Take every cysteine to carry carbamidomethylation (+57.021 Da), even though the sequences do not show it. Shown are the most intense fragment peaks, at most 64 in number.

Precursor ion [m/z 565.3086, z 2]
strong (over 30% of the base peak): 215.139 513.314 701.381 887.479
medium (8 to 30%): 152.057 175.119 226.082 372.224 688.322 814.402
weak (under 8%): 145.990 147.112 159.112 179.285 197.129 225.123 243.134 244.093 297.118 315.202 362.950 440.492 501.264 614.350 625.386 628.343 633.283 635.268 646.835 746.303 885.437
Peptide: ELSVSIEGPAK
Confidence: firm
Competing matches: nothing close
Elemental formula: C49H84N12O18
Intensity explained: 40%
Residues whose order the peaks leave open: E1-L2, S3-V4, P9-A10
Annotated peaks: 147.112 -> y(1), 315.202 -> y(3), 372.224 -> y(4), 501.264 -> y(5), 614.350 -> y(6), 701.381 -> y(7), 887.479 -> y(9), 243.134 -> b(2), 225.123 -> b(2)-H2O, 215.139 -> a(2)

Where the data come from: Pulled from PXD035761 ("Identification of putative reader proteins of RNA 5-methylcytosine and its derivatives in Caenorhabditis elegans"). The biological source of the sample is Caenorhabditis elegans. Sample details: material: whole worm lysate, RNA bait pulldown; time: gravid adult; medium: NGM plates with E. coli HB101. Protein cleavage by trypsin. Instrument = Q Exactive. Charge deconvolution was applied to those fragments whose charge was readable.